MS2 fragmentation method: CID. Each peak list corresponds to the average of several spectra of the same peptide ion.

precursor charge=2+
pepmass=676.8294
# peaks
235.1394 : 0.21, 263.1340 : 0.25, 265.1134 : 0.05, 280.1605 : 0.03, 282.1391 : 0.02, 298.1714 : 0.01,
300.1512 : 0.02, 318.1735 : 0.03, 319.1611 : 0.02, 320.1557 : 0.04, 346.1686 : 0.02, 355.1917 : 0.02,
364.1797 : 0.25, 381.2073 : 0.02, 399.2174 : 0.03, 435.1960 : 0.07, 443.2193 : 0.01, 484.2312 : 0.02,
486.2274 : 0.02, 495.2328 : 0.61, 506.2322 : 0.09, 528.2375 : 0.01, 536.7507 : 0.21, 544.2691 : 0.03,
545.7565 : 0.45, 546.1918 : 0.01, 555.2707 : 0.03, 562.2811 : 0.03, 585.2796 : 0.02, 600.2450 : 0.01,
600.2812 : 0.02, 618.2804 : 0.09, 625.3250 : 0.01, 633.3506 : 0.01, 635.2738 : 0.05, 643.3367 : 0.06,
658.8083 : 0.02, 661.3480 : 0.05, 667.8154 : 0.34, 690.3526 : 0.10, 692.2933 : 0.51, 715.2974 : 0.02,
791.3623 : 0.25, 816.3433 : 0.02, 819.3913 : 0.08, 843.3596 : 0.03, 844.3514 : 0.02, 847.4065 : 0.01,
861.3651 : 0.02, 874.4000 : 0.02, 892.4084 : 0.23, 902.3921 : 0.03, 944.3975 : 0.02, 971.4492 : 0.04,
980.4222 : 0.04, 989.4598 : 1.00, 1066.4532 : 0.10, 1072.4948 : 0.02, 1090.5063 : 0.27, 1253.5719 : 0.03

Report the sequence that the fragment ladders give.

The neutral mass of the precursor (m/z 676.8294, 2+) is 1351.644 Da.

For the y series, read from the C-terminus and start from water plus a proton (19.018):
y? 435.1960: +416.1782 = a gap that this step does not resolve
y? 506.2322: +71.0362 = A
y? 635.2738: +129.0416 = E
y? 692.2933: +57.0195 = G
y? 791.3623: +99.0690 = V
y? 892.4084: +101.0461 = T
y? 989.4598: +97.0514 = P
y? 1090.5063: +101.0465 = T
y? 1253.5719: +163.0656 = Y
Going from the last y ion to the whole peptide (MH+): 99.08 = V

b ladder from the N-terminus, baseline proton = 1.007:
b2 263.1340: +262.1267 = a gap that fits V + Y (order open)
b3 364.1797: +101.0457 = T
b5 562.2811: +198.1014 = a gap that fits P + T (order open)
b6 661.3480: +99.0669 = V
b8 847.4065: +186.0585 = a gap that fits A + D, or E + G (order open)

These steps get as far as VYTPTVGEA{416.1782}, leaving the gaps open.

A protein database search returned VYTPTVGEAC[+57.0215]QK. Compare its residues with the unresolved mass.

C[+57.0215]QK weighs 416.184, for the gap of 416.1782.
The peptide's calculated mass is 1351.644 Da.

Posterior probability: 0.99
Fragment assignments: 435.20: y3; 506.23: y4; 635.27: y5; 692.29: y6; 791.36: y7; 892.41: y8; 989.46: y9; 495.23: y9(2+); 1090.51: y10; 545.76: y10(2+); 1253.57: y11; 263.13: b2; 364.18: b3; 562.28: b5; 661.35: b6; 847.41: b8; 874.40: y8-H2O; 971.45: y9-H2O; 486.23: y9-H2O(2+); 1072.49: y10-H2O; 536.75: y10-H2O(2+); 618.28: y11-H2O(2+); 346.17: b3-H2O; 443.22: b4-H2O; 544.27: b5-H2O; 643.34: b6-H2O; 235.14: a2; 633.35: a6; 667.82: parent-H2O(2+); 265.11: internal YT; 280.16: internal PTV-H2O; 282.14: internal TPT-H2O; 298.17: internal PTV; 300.15: internal TPT; 355.19: internal PTVG; 399.22: internal TPTV; 484.23: internal PTVGE; 555.27: internal PTVGEA